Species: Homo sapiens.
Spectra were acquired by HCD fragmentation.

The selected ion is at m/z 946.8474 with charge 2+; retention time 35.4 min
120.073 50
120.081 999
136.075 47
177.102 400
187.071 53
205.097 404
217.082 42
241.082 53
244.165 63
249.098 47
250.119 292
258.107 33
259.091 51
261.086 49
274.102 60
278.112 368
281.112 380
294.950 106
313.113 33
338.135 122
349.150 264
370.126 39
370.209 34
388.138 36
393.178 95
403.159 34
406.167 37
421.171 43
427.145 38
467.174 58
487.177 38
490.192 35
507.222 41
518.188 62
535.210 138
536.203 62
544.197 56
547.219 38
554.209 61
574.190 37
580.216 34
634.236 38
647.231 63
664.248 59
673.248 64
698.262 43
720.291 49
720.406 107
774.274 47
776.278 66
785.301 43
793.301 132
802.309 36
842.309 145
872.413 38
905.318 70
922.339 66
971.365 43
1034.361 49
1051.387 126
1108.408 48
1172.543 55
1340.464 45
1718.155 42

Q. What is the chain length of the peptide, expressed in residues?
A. The peptide is 18 residues long.

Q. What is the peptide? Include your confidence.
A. NYAGEEEEEGSGSSEGFD, probability 0.99

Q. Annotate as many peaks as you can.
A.
120.081,imm F
136.075,imm Y
177.102,GF-CO internal
187.071,GE internal
205.097,GF internal
217.082,SE internal
241.082,EE-H2O internal
250.119,a2+
258.107,AGE internal
259.091,EE internal
261.086,b2-NH3+
274.102,EGS internal
278.112,b2+
281.112,y2+
338.135,y3+
349.150,b3+
406.167,b4+
421.171,YAGE internal
467.174,y4+
507.222,a5+
518.188,b5-NH3+
535.210,b5+
536.203,y5-H2O+
554.209,y5+
647.231,b6-NH3+
664.248,b6+
698.262,y7+
776.278,b7-NH3+
785.301,y8+
793.301,b7+
842.309,y9+
905.318,b8-NH3+
922.339,b8+
971.365,y10+
1034.361,b9-NH3+
1051.387,b9+
1108.408,b10+
1340.464,y13-H2O+